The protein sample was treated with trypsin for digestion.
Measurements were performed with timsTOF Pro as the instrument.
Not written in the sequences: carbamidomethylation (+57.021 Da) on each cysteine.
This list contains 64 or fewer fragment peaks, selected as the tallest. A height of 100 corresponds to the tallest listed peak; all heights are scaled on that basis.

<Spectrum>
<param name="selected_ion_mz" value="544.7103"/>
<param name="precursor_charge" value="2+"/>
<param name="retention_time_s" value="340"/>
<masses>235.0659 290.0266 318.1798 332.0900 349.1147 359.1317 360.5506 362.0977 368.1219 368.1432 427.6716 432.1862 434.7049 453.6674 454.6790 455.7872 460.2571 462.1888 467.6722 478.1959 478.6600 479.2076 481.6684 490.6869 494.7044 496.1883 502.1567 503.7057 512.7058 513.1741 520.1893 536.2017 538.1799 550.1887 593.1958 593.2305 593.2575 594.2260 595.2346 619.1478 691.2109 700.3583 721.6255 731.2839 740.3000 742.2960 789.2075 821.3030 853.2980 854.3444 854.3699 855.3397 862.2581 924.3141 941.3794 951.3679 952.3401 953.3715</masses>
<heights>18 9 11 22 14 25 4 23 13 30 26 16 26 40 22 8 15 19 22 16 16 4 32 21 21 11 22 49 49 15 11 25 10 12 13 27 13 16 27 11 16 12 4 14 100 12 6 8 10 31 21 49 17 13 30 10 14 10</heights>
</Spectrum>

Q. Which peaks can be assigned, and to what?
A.
| m/z | ion |
|---|---|
| 318.1798 | y3+ +GNK |
| 593.2305 | y5+ +DC |
| 740.3000 | y6+ +F |
| 854.3444 | y7+ +N |
| 427.6716 | y7++ |
| 941.3794 | y8+ +S |
| 349.1147 | b3+ +M[Oxidation]SN |
| 496.1883 | b4+ +F |
| 462.1888 | y8-H2O++ |
| 332.0900 | b3-NH3+ |
| 432.1862 | b4-CH4SO+ |
| 593.1958 | b5-H2O+ |
| 924.3141 | b8-H2O+ |
| 512.7058 | p-CH4SO++ |
| 536.2017 | p-NH3++ |

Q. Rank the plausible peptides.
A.
- M[Oxidation]SNFDCGNK (99%)

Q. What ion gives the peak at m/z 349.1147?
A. It is b3+ at m/z 349.1147: the first 3 residues (MSN), charge 1+.

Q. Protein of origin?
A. Lipid/polyisoprenoid-binding YceI-like domain-containing protein (SAMN05444388_101125, A0A1M5FVG6), residues 78 to 86.

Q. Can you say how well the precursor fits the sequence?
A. Expected m/z 544.7104; deviation -0.2 ppm.